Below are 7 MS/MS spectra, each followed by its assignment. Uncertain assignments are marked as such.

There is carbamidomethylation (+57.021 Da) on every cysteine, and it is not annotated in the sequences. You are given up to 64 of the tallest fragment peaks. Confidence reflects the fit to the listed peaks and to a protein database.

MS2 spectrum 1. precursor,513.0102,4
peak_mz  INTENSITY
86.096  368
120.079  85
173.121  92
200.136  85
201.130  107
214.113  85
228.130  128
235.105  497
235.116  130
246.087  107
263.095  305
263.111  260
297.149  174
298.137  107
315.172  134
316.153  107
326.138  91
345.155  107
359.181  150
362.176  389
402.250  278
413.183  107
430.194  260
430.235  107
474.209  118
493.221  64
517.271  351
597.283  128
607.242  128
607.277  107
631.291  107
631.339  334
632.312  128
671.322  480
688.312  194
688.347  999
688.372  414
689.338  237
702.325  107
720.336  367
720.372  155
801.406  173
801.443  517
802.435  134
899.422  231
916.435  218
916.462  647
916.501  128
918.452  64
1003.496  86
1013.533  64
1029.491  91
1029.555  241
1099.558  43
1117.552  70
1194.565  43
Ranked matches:
1. DFVMNLVNSLDIGNDNIR	0.90
Ion assignments:
y3: 402.250
y4: 517.271
y6: 688.347
y7: 801.406
y8: 916.435
b3: 362.176
b4: 493.221
b6: 720.336
y6-NH3: 671.322
y8-NH3: 899.422
y10-NH3: 1099.558
b6-H2O: 702.325
a2: 235.105
internal SLD: 316.153
internal NSLD: 430.194
imm. L/I: 86.096
imm. F: 120.079

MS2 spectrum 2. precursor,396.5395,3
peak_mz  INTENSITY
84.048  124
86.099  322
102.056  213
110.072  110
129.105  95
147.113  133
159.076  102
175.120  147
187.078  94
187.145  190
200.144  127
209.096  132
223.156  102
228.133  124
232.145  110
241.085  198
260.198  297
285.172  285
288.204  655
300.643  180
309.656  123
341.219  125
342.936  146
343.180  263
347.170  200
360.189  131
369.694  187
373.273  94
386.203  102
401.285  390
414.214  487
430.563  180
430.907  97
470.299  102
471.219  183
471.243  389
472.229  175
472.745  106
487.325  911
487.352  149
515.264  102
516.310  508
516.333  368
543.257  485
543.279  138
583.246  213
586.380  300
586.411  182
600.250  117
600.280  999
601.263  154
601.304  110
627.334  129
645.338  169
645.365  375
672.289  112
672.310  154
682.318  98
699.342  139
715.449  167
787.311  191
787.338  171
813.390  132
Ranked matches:
1. RQEEEDLLR	0.99
Ion assignments:
y1: 175.120
y2: 288.204
y3: 401.285
y4: 516.310
y5: 645.365
b2: 285.172
b3: 414.214
b4: 543.257
b5: 672.289
b6: 787.311
y5-H2O: 627.334
a4: 515.264
imm. L/I: 86.099
imm. E: 102.056

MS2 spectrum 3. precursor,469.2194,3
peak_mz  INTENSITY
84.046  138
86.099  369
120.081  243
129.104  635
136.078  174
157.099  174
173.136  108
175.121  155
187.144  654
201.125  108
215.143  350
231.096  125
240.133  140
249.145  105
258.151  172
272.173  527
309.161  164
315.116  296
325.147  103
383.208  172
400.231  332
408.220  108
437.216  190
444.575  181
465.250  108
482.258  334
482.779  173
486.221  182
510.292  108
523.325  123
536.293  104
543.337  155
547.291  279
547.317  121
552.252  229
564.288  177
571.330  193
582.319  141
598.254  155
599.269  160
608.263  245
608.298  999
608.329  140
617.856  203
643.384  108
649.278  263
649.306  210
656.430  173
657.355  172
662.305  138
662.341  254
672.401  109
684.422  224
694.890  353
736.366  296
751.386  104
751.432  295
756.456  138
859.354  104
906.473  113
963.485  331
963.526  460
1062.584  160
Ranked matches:
1. WGLEEEDFQPR	0.90
Ion assignments:
y1: 175.121
y2: 272.173
y3: 400.231
y4: 547.291
y5: 662.341
b7: 859.354
y3-NH3: 383.208
imm. E-H2O: 84.046
imm. L/I: 86.099
imm. F: 120.081

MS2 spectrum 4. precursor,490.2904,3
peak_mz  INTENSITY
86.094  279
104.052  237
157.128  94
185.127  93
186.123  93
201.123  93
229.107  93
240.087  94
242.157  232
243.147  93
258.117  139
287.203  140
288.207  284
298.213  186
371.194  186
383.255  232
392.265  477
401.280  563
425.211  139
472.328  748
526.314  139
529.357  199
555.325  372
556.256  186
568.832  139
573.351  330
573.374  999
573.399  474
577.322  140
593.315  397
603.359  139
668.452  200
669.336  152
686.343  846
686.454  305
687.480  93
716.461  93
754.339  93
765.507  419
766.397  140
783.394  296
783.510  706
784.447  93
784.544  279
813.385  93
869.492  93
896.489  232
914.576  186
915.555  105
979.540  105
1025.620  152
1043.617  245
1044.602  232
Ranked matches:
1. ALLQEMPLTALLR	0.99
Ion assignments:
y2: 288.207
y3: 401.280
y4: 472.328
y5: 573.374
y6: 686.454
y7: 783.510
y7^2: 392.265
b2: 185.127
b3: 298.213
b6: 686.343
b7: 783.394
b8: 896.489
y6-H2O: 668.452
y7-H2O: 765.507
y7-H2O^2: 383.255
y10-H2O^2: 577.322
b6-NH3: 669.336
b9-H2O: 979.540
internal LQE: 371.194
imm. L/I: 86.094
imm. M: 104.052

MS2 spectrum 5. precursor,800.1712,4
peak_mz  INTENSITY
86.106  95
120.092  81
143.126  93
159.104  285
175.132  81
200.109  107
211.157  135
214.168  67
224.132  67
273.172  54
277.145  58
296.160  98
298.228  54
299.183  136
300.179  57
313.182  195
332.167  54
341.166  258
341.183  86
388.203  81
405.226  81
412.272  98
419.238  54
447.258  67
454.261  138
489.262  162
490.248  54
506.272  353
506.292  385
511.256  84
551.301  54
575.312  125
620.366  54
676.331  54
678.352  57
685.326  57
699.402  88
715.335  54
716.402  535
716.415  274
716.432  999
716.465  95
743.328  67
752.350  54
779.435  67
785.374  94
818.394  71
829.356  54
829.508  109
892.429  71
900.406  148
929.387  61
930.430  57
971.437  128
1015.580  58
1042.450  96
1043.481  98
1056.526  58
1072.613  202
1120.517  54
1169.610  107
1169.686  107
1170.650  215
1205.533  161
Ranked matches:
1. VAQLYADLDGGFSHAAWLLPGWLPLPSFR	0.60
2. something else	0.40
Ion assignments:
y4: 506.272
y6: 716.415
y7: 829.508
y8: 1015.580
y9: 1072.613
b5: 575.312

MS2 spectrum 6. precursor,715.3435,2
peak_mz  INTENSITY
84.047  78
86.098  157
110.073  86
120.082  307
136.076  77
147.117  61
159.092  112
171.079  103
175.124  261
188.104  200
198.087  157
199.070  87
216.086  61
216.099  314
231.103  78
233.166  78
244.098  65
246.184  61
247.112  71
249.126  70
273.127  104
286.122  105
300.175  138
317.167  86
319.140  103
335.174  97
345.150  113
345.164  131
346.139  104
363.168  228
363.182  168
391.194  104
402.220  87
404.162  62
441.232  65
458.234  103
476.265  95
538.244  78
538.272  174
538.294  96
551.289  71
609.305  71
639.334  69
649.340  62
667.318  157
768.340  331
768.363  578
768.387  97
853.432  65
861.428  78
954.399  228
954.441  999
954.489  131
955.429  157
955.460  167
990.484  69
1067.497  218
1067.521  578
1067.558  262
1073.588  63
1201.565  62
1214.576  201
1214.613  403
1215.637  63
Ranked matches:
1. NTFLWTEFTDR	0.99
Ion assignments:
y3: 391.194
y4: 538.272
y5: 667.318
y6: 768.363
y7: 954.441
y8: 1067.521
y9: 1214.576
b2: 216.099
b3: 363.168
b2-H2O: 198.087
b2-NH3: 199.070
b3-H2O: 345.150
b3-NH3: 346.139
b4-H2O: 458.234
a2: 188.104
a3: 335.174
internal TF: 249.126
internal LW: 300.175
imm. L/I: 86.098
imm. F: 120.082
imm. W: 159.092

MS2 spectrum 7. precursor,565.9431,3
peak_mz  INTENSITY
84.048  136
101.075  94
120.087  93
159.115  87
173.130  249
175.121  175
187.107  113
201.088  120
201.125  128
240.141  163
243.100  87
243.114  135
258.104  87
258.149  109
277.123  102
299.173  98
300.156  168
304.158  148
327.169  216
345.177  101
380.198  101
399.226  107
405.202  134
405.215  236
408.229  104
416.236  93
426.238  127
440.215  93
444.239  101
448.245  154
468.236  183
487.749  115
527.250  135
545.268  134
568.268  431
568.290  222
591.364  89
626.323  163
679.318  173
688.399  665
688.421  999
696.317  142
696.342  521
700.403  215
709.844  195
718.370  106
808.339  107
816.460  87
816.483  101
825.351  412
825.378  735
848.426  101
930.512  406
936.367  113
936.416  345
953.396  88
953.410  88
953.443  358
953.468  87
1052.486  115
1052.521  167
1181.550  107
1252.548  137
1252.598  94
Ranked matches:
1. VSASVAEVQEQYTER	0.99
Ion assignments:
y1: 175.121
y2: 304.158
y3: 405.215
y4: 568.268
y5: 696.342
y6: 825.378
y7: 953.443
y8: 1052.486
y9: 1181.550
y10: 1252.598
b2: 187.107
b3: 258.149
b4: 345.177
b5: 444.239
y5-NH3: 679.318
y6-NH3: 808.339
y7-NH3: 936.416
b4-H2O: 327.169
b5-H2O: 426.238
b7-H2O: 626.323
a2: 159.115
internal VAE: 300.156
internal VAEV: 399.226

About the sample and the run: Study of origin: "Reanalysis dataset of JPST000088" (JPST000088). Sample organism: Homo sapiens. The digestion used trypsin. Mass spectrometer used: TripleTOF 5600.